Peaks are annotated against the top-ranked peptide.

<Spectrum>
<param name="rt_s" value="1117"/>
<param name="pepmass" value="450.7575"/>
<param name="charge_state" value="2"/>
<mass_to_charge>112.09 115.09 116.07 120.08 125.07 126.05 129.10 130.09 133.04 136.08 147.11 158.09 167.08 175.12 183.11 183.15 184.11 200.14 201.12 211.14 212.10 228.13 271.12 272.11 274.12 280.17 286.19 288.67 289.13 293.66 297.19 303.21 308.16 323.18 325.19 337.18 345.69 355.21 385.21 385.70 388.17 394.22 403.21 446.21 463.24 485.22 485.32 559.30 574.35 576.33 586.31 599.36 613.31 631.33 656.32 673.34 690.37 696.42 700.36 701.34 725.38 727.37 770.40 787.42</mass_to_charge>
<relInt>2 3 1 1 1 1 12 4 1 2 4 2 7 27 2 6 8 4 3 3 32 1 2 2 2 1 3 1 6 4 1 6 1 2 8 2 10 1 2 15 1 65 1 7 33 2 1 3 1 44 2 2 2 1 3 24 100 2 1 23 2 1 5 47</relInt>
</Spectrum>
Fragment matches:
m/z 175.12: y1
m/z 303.21: y2
m/z 463.24: y3
m/z 576.33: y4
m/z 288.67: y4²⁺
m/z 690.37: y5
m/z 345.69: y5²⁺
m/z 787.42: y6
m/z 394.22: y6²⁺
m/z 211.14: b2
m/z 325.19: b3
m/z 158.09: y1-NH3
m/z 286.19: y2-NH3
m/z 446.21: y3-NH3
m/z 559.30: y4-NH3
m/z 673.34: y5-NH3
m/z 337.18: y5-NH3²⁺
m/z 770.40: y6-NH3
m/z 385.70: y6-NH3²⁺
m/z 308.16: b3-NH3
m/z 183.15: a2
m/z 297.19: a3
m/z 184.11: int PN-CO
m/z 200.14: int NI-CO
m/z 212.10: int PN
m/z 228.13: int NI
m/z 274.12: int IC[+57.0215]
m/z 289.13: int C[+57.0215]K
m/z 388.17: int NIC[+57.0215]
m/z 485.22: int PNIC[+57.0215]
m/z 613.31: int PNIC[+57.0215]K
m/z 112.09: immonium R-NH3
m/z 133.04: immonium C(cam)
Match: IPNIC[+57.0215]KR (confident)
Modified residues: carbamidomethylation on C5
Chemical formula: C38H69N13O10S
Error: -0.7 ppm
Matched intensity: 83%
Neutral mass: 899.500 Da

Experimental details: Sample details: run type: standard. Fragmentation | HCD. Origin: chemical peptide synthesis.